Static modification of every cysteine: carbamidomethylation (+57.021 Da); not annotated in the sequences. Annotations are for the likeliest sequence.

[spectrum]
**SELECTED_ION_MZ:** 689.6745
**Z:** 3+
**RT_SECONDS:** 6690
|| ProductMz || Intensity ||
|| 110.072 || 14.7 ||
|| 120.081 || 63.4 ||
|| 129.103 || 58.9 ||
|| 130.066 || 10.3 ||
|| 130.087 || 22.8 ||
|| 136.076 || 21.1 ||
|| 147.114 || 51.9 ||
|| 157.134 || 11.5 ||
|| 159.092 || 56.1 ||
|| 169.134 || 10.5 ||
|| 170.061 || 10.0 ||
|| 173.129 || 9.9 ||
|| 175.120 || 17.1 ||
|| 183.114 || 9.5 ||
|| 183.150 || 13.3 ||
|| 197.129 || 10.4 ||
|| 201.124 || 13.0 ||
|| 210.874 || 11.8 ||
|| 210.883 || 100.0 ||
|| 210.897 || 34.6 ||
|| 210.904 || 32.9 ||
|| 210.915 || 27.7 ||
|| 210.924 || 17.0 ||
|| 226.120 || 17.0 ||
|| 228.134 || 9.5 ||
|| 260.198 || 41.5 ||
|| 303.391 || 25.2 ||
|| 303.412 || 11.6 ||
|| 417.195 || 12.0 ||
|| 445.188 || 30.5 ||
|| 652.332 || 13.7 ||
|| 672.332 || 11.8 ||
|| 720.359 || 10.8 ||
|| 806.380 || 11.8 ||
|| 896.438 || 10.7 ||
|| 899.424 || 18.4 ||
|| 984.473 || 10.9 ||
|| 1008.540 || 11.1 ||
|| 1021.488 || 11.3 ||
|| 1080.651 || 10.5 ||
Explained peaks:
y1 +K: 147.11
y2 +I: 260.20
y5 +YND: 652.33
y8 +DKL: 1008.54
y12²⁺: 720.36
y14²⁺ +GD: 806.38
y15²⁺ +W: 899.42
y17²⁺ +GI: 984.47
y1-NH3: 130.09
a2: 129.10
immonium Y: 136.08
immonium W: 159.09
Suggested sequence: VGIWGDSDQTDKLYNDIK [very likely]
Theoretical neutral mass: 2065.9956 Da | Intensity explained: 37% | Bonds covered: 8 of 17 | Protein match: MICOS complex subunit MIC13 homolog QIL1 (QIL1, Q9VVH3) | Taxon: Drosophila melanogaster | Order not fixed by the main ion series: G2-I3, G5-D6, S7-T10, D11-L13, Y14-D16

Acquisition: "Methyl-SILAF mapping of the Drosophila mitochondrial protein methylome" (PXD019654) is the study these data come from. Sampled organism(s): Drosophila melanogaster. Digested with trypsin. Frag. method: HCD.